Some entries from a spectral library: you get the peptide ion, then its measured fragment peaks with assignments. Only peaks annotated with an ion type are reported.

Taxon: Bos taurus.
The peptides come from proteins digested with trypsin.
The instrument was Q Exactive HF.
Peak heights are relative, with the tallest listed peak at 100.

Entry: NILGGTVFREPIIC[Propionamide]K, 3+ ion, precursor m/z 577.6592
- 1076.586 / 4 [y8]
- 929.521 / 3 [y7]
- 752.420 / 42 [y13^2]
- 743.419 / 1 [y13-H2O^2]
- 695.878 / 26 [y12^2]
- 667.371 / 5 [y11^2]
- 644.378 / 4 [y5]
- 588.336 / 2 [y9^2]
- 465.261 / 2 [y7^2]
- 434.243 / 8 [y3]
- 341.218 / 3 [b3]
- 321.159 / 38 [y2]
- 304.132 / 3 [y2-NH3]
- 303.148 / 3 [y2-H2O]
- 288.137 / 2 [internal IC[Propionamide]]
- 260.142 / 1 [internal IC[Propionamide]-CO]
- 228.134 / 29 [b2]
- 216.098 / 1 [internal GGT]
- 201.123 / 1 [internal TV]
- 200.139 / 100 [a2]
- 183.113 / 14 [internal TV-H2O]
- 171.112 / 1 [internal LG]
- 147.112 / 8 [y1]
- 130.086 / 5 [y1-NH3]
- 129.102 / 6 [y1-H2O]
- 120.081 / 4 [imm F]
How sure: high